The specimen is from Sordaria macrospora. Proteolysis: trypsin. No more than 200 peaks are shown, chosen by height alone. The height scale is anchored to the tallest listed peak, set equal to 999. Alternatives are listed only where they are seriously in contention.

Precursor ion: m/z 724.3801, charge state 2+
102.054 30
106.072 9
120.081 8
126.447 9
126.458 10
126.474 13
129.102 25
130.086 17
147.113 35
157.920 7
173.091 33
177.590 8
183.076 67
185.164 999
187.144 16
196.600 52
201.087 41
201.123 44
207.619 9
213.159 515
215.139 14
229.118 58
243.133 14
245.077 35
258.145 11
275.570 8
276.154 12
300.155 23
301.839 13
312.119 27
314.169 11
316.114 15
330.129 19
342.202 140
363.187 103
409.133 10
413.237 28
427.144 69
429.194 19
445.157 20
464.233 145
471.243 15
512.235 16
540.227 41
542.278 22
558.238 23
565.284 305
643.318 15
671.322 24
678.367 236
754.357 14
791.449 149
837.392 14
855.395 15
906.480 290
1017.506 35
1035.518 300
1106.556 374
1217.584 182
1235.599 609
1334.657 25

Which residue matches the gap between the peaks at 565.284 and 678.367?
The spacing of 113.083 matches leucine or isoleucine (L/I), whose residue mass is 113.084.

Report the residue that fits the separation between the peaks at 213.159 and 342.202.
Subtraction gives 129.043, which matches the residue mass of glutamate (E) (129.043).

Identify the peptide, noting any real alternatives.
{"LVEAEDLLTTSEK": 0.99}

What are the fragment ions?
y1 at 147.113, y2 at 276.154, y3 at 363.187, y4 at 464.233, y5 at 565.284, y6 at 678.367, y7 at 791.449, y8 at 906.480, y9 at 1035.518, y10 at 1106.556, y11 at 1235.599, y12 at 1334.657, b2 at 213.159, b3 at 342.202, b4 at 413.237, b5 at 542.278, y1-H2O at 129.102, y1-NH3 at 130.086, y2-H2O at 258.145, y9-H2O at 1017.506, y11-H2O at 1217.584, a2 at 185.164, internal EA-CO at 173.091, internal EA-H2O at 183.076, internal LT-CO at 187.144, internal EA at 201.087, internal VE-CO at 201.123, internal LT at 215.139, internal VE at 229.118, internal ED at 245.077, internal VEA at 300.155, internal EAE-H2O at 312.119, internal AED at 316.114, internal EAE at 330.129, internal VEAE at 429.194, internal EAED at 445.157, internal EDLL at 471.243, imm. E at 102.054

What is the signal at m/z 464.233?
m/z 464.233: y4, the last 4 residues (TSEK), charge 1+.

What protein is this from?
Heme oxygenase-like protein (SMACR_02567, A0A8S8ZVN9), residues 280 to 292.

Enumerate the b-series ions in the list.
b2, b3, b4 and b5.